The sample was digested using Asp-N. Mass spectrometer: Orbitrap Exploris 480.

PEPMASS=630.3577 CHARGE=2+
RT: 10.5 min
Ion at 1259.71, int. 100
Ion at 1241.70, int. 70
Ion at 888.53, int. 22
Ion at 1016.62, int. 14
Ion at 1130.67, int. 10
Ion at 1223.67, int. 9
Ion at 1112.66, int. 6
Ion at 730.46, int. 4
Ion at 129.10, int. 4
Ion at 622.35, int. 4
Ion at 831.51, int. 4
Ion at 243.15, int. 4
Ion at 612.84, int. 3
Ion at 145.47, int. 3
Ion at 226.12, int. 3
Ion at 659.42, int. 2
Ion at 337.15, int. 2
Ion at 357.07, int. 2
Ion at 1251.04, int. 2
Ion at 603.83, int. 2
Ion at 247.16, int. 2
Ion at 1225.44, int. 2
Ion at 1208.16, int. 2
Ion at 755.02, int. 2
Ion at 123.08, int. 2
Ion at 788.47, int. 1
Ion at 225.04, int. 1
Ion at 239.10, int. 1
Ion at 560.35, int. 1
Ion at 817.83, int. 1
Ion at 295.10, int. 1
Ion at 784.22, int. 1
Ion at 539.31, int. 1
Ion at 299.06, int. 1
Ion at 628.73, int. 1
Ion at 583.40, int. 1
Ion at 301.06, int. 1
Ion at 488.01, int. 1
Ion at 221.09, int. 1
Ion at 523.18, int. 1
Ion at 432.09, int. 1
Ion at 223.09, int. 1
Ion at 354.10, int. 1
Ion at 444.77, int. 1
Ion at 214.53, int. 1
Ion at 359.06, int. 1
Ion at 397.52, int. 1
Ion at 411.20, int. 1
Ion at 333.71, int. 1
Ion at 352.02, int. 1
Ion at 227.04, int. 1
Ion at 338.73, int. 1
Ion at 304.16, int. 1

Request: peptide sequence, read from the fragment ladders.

With a charge of 2+, the precursor at m/z 630.3577 amounts to 1258.701 Da as a neutral molecule.

y ladder (C-terminus first), start = water + proton (19.018):
y2 304.16: +285.14 = possibly E + R, or V + W
y4 560.35: +256.19 = tentatively K + K
y5 659.42: +99.07 = V
y6 730.46: +71.04 = A
y7 831.51: +101.05 = T
y8 888.53: +57.02 = G
y9 1016.62: +128.09 = K
y10 1130.67: +114.05 = N
Gap between the last y ion and the whole peptide (MH+): 129.04 = E

Sequence with mass gaps: ENKGTAV[gap 256.19][gap 285.14].

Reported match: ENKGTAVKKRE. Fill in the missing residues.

256.19 = KK (calculated 256.190)
285.14 = RE (calculated 285.144)
Calculated mass 1258.699 Da; observed 1258.701 Da.

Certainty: firm
Explained peaks:
1259.71  precursor
888.53  y8
1016.62  y9
1130.67  y10
1112.66  b10
730.46  y6
831.51  y7
659.42  y5
560.35  y4
444.77  y8 2+
411.20  b4-H2O
304.16  y2